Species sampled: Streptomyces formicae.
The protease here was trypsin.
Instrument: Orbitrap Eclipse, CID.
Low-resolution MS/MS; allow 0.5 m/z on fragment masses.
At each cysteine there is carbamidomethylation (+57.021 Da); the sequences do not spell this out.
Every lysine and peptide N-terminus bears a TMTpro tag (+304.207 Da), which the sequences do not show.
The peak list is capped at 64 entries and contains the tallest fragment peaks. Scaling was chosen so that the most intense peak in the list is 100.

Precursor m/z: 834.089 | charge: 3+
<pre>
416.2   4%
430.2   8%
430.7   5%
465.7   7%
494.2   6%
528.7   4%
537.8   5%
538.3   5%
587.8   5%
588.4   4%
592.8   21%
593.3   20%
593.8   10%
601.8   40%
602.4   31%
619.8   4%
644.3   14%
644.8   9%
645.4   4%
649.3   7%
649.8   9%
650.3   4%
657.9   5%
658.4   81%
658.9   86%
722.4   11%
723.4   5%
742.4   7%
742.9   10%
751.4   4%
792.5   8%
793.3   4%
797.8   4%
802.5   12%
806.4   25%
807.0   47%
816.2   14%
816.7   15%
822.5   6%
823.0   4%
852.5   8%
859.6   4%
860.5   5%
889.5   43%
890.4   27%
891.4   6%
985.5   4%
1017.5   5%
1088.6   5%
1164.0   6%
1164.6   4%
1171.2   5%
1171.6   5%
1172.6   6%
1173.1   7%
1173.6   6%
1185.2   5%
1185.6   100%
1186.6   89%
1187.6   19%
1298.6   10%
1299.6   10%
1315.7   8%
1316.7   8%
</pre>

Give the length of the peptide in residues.
Residue count: 22.

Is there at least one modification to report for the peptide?
No, none to report.

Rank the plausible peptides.
SACVHAGSQLPAQPTSASAAER, 99%

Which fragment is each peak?
430.2 -> b5++, 494.2 -> b7++, 537.8 -> b8++, 593.3 -> y12++, 601.8 -> b9++, 649.8 -> y13++, 658.4 -> b10++, 722.4 -> b4, 723.4 -> b4 isotope, 742.4 -> b12++, 792.5 -> y8, 793.3 -> y8 isotope, 806.4 -> b13++, 889.5 -> y9, 890.4 -> y9 isotope, 1017.5 -> y10, 1088.6 -> y11, 1185.6 -> y12, 1186.6 -> y12 isotope, 1298.6 -> y13, 1315.7 -> b10, 1316.7 -> b10 isotope

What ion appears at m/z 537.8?
The ion b8++ accounts for m/z 537.8: the first 8 residues (SACVHAGS), charge 2+.